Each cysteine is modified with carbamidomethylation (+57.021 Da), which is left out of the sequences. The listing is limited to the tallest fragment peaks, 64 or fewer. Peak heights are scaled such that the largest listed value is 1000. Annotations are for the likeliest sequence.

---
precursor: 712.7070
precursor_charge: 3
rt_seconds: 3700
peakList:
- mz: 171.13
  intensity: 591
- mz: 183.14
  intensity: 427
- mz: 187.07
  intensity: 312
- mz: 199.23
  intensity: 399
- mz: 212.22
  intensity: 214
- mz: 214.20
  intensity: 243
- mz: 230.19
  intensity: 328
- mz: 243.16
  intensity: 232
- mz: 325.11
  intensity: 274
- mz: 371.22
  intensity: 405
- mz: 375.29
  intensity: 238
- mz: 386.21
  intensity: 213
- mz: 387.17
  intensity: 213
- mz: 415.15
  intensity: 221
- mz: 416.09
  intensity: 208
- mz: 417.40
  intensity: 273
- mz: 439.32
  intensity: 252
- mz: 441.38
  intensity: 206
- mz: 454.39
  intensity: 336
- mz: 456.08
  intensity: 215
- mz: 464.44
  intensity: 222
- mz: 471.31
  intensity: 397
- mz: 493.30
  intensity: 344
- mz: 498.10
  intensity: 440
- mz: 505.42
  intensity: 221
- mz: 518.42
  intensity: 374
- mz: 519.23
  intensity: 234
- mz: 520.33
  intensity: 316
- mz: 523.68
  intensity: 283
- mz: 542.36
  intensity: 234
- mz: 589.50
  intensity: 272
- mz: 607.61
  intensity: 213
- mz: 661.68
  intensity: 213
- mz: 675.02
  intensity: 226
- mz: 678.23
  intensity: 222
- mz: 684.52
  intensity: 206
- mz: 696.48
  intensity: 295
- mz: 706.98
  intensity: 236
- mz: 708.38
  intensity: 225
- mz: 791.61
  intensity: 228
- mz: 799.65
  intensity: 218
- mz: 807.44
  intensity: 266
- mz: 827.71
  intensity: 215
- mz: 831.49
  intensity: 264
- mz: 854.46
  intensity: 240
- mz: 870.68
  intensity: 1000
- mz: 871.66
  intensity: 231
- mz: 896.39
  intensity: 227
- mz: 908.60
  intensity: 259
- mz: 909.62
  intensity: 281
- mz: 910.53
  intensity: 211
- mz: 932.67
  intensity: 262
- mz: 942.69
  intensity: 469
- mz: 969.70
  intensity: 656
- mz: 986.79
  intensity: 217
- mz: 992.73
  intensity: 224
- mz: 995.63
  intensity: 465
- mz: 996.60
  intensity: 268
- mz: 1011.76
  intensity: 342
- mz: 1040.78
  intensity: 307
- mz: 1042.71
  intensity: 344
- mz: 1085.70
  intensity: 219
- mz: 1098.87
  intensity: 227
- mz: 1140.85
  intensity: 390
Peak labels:
m/z 518.42: y4
m/z 589.50: y5
m/z 807.44: y7
m/z 908.60: y8
m/z 995.63: y9
m/z 454.39: b4
m/z 799.65: b8
m/z 870.68: b9
m/z 969.70: b10
m/z 1040.78: b11
m/z 986.79: b20-18^2
m/z 706.98: precursor-18^3
m/z 871.66: b9 isotope
m/z 996.60: y9 isotope
Leading candidate: KIIVACGGAVATSTM[Oxidation]AAEEIK
Reliability: 99%
Monoisotopic mass: 2135.0966 Da
Mass error: +1.2 ppm
Matched intensity: 27%
Stretches of unproven order: K1-V4, A5-G8, M15-A16, E18-K21

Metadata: The proteins underwent trypsin digestion. For these spectra the fragmentation method was HCD. Fragment m/z values are accurate only to about 0.5.